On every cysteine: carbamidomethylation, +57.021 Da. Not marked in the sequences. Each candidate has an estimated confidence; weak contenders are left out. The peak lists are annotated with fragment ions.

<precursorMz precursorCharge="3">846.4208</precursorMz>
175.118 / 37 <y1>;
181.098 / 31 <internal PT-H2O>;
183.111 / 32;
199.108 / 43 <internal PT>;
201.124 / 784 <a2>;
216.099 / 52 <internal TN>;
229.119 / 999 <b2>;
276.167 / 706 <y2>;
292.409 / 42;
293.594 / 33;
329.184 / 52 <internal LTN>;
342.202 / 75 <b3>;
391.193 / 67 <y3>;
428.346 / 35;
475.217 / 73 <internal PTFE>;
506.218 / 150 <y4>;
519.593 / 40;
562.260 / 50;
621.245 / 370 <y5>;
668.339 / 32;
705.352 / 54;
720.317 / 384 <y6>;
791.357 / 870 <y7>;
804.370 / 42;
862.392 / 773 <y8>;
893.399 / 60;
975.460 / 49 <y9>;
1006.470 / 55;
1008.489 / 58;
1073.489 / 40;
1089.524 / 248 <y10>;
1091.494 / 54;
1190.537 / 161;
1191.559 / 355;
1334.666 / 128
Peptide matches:
- DLLPTFESLM[Oxidation]ALTNLAAVDDDTR (99%)
Mods: oxidation on M10; Chemical formula: C109H177N27O40S; Calculated monoisotopic mass: 2536.2367 Da; Explained intensity: 82%; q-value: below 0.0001; Protein: UNC-45/Cro1/She4 central domain-containing protein (SMACR_08804, A0A8S8ZGG1); Position in protein: 515-537; Protein's organism: Sordaria macrospora; Order not fixed by the main ion series: D1-L2, P4-T13

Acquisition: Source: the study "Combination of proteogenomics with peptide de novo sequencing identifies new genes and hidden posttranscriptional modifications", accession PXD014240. The sample under study is from Sordaria macrospora. Experimental condition: strain: R19027 (wild type); genotype: wild type; genome: PRJNA391581; material: mycelium; time: 7 days; medium: BMM liquid medium; method: trypsin digestion, pH 8. Digestion: trypsin.